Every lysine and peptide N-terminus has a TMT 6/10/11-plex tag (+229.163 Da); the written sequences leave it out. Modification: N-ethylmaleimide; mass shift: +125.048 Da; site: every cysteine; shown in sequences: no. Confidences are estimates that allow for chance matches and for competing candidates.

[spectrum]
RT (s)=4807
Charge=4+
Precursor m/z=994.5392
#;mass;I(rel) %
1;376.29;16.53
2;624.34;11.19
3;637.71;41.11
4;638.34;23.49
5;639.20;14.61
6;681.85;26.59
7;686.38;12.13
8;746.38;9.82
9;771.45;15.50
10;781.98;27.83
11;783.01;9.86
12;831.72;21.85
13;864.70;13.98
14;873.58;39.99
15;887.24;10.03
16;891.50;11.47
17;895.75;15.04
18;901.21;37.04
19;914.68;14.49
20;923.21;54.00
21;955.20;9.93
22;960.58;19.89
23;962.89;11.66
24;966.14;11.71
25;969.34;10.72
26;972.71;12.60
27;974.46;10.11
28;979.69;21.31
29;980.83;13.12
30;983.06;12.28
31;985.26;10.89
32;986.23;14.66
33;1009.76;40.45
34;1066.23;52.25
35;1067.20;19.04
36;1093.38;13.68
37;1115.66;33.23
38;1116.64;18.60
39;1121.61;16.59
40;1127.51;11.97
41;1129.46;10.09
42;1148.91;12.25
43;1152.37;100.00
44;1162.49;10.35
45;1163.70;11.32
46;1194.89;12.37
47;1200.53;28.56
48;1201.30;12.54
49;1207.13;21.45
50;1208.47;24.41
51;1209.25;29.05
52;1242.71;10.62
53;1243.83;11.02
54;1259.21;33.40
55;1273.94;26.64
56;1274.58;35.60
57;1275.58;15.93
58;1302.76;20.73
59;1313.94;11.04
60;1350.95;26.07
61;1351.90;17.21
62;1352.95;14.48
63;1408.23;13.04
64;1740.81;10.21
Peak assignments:
376.29	y1
637.71	b7++
681.85	y8++
686.38	b8++
746.38	y9++
781.98	y10++
831.72	y11++
873.58	b12++
901.21	y20+++
923.21	b13++
960.58	b4
979.69	b14++
1009.76	y13++
1066.23	y14++
1115.66	y15++
1129.46	b24+++
1162.49	b25+++
1207.13	b17++
1208.47	y17++
1242.71	b18++
1259.21	y18++
1274.58	b7
1275.58	b7 13C
1302.76	y19++
1408.23	y21++
Candidate peptides: {"KT[+27.9949]FPTVNPSTGEVICQVAEGNKEDVDK": 0.50, "KTFPT[+27.9949]VNPSTGEVICQVAEGNKEDVDK": 0.40, "another sequence or form": 0.10}
Too few site-determining ions to place the modification firmly.
Species: Mus musculus
Measured neutral mass: 3974.128 Da

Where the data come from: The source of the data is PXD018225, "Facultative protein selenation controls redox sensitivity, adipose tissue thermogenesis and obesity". Organism of origin: Mus musculus. The study developed a mass spectrometric method to detect selenium incorporated into proteins in place of sulfur, focusing on thermogenic adipose tissue in mice. It examined facultative selenocysteine incorporation at cysteine sites such as UCP1 C253 and the effect of dietary selenium supplementation. Protease for the digest: trypsin. Run on LTQ Orbitrap Velos, fragmented with CID. Fragment m/z values are accurate only to about 0.5.